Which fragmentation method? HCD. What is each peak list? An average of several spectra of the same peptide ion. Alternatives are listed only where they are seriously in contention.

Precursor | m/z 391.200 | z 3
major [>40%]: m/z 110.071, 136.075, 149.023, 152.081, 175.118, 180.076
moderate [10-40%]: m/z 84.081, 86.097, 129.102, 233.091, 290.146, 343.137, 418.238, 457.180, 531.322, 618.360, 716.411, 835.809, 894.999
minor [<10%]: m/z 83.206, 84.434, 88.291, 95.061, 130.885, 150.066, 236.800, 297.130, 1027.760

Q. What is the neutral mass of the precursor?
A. Result 1170.578 Da; calc: (m/z − 1.00728) × 3.

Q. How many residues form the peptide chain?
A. Residues: 9.

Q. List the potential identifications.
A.
#1 [Acetyl]-HYNPSLKDR [very high, 99%]

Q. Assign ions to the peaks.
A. 110.07 [Imm-H], 175.12 [y1], 180.08 [b1], 136.08 [Imm-Y], 152.08 [a1], 86.10 [Imm-L/I], 84.08 [Imm-K-NH3], 418.24 [y3], 457.18 [b3], 618.36 [y5], 531.32 [y4], 290.15 [y2], 343.14 [b2]